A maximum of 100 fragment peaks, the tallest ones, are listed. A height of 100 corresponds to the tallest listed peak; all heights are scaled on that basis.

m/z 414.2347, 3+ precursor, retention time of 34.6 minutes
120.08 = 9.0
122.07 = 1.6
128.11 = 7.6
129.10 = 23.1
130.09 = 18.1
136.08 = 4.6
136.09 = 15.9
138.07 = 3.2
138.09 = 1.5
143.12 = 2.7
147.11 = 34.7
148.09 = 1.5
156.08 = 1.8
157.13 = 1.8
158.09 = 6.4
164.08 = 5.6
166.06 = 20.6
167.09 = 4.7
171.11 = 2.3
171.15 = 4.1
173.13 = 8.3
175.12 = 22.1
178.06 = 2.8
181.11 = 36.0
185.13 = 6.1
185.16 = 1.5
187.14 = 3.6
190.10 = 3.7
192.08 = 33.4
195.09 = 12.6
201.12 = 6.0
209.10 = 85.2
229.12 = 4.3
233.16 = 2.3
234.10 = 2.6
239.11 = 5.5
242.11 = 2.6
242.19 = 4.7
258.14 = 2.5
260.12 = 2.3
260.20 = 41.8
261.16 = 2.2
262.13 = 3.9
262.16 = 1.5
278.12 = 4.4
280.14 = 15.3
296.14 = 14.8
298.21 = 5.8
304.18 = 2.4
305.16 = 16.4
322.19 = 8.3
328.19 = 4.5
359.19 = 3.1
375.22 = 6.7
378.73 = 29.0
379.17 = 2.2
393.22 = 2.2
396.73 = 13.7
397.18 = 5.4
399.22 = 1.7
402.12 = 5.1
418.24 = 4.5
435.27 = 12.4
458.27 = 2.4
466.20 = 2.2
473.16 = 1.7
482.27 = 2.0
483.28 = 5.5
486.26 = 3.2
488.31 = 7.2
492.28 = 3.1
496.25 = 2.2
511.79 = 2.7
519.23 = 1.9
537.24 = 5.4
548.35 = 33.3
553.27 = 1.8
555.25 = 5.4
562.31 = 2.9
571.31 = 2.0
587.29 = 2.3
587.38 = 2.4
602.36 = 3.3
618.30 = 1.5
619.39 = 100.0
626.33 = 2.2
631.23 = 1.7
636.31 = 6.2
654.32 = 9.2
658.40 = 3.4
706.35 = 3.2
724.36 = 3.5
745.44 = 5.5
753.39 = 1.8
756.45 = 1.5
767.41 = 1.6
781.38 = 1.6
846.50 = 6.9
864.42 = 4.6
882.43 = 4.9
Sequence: VTGHTSAVLDIK [99%]
Mods: none
Chemical formula: C54H93N15O18
Calculated mass: 1239.6823 Da
Intensity explained: 28%
Backbone bonds with an ion: 10 of 11
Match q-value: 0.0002
Protein: Coronin (PTSG_01270, F2TZV2)
Taxon: Salpingoeca rosetta
Fragment matches:
147.11,y1 +K
260.20,y2 +I
375.22,y3 +D
488.31,y4 +L
745.44,y7 +SAV
846.50,y8 +T
492.28,y9++ +H
571.31,y11++ +TG
201.12,b2 +VT
258.14,b3 +G
496.25,b5 +HT
654.32,b7 +SA
753.39,b8 +V
129.10,y1-H2O
130.09,y1-NH3
242.19,y2-H2O
483.28,y9-H2O++
511.79,y10-H2O++
562.31,y11-H2O++
636.31,b7-H2O
173.13,a2
626.33,a7
242.11,internal TSA-H2O
260.12,internal TSA
278.12,internal TGH-H2O
296.14,internal TGH
328.19,internal VLD
359.19,internal TSAV
397.18,internal TGHT
399.22,internal AVLD
Likely also present: AHALIFR (2+, m/z 414.25): y1 175.12, b2 209.10, b3 280.14, y2 322.19, b4 393.22, y3 435.27, y4 548.35, y5 619.39, y6 756.45

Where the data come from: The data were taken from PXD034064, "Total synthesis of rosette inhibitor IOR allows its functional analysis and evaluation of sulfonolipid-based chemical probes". The protease here was trypsin.